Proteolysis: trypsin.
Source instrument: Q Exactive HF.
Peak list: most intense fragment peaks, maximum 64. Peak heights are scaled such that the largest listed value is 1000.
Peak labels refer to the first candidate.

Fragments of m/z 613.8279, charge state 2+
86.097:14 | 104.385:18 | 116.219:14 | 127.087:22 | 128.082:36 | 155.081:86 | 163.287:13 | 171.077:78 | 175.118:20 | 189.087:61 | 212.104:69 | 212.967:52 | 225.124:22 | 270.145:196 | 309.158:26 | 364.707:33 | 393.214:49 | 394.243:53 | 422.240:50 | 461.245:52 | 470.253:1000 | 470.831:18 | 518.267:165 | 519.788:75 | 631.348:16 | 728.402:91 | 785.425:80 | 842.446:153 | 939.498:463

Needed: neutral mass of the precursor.
It comes to 1225.641 Da, via (m/z − 1.00728) × 2.

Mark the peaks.
y1 175.118, y4 461.245, y5 518.267, y6 631.348, y7 728.402, y7++ 364.707, y8 785.425, y8++ 393.214, y9 842.446, y10 939.498, y10++ 470.253, y11++ 519.788, b2 189.087, b2-H2O 171.077, b3-H2O 270.145, internal PG-CO 127.087, internal PG 155.081, internal PGG 212.104, internal PGGP 309.158, internal PGGPI 422.240, imm. L/I 86.097

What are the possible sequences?
STVPGGPIGGQTR - very high